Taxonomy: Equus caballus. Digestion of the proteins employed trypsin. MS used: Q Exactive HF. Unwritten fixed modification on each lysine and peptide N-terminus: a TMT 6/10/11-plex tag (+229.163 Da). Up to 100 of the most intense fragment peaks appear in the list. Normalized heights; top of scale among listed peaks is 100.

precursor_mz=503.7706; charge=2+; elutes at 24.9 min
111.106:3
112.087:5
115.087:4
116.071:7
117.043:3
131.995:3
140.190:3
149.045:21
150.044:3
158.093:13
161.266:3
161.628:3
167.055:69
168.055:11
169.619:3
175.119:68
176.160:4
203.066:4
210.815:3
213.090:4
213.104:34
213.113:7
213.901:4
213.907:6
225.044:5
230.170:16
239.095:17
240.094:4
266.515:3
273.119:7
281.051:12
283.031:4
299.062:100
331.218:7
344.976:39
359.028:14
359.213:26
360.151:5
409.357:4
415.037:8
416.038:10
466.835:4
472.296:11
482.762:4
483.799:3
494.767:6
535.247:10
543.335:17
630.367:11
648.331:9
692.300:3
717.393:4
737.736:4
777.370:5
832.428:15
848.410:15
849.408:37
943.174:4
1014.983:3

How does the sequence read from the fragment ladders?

Converting the precursor at m/z 503.7706 (2+) to neutral mass gives 1005.527 Da.

Starting from water plus a proton (19.018), the y series reads from the C-terminus:
y1 175.119: +156.101 = R
y 535.247: +360.128 = a stretch that the mass alone does not identify
y 648.331: +113.084 = L/I
MH+ - last y ion: 358.20 = E with the terminal +229.16

b ions read from the N-terminal end; the starting point is a proton (1.007):
b1 359.213: +358.206 = E with the terminal +229.16
b2 472.296: +113.083 = L/I
b3 543.335: +71.039 = A
b4 630.367: +87.032 = S
b5 717.393: +87.026 = S
b6 832.428: +115.035 = D
Last b ion to whole peptide (MH+, less water): 156.10 = R

Peptide matched to the spectrum: EIASSDR, computed mass 1005.529 Da. These steps cannot tell L from I.

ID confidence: confident, 99%
Assignments: imm(R-NH3) = 112.087 | y1-NH3 = 158.093 | y1 = 175.119 | intact tag = 230.170 | y2-NH3 = 273.119 | a1 = 331.218 | b1 = 359.213 | y3-NH3 = 360.151 | b2 = 472.296 | precursor-H2O²⁺ = 494.767 | y5 = 535.247 | b3 = 543.335 | b4 = 630.367 | y6 = 648.331 | b5 = 717.393 | b6 = 832.428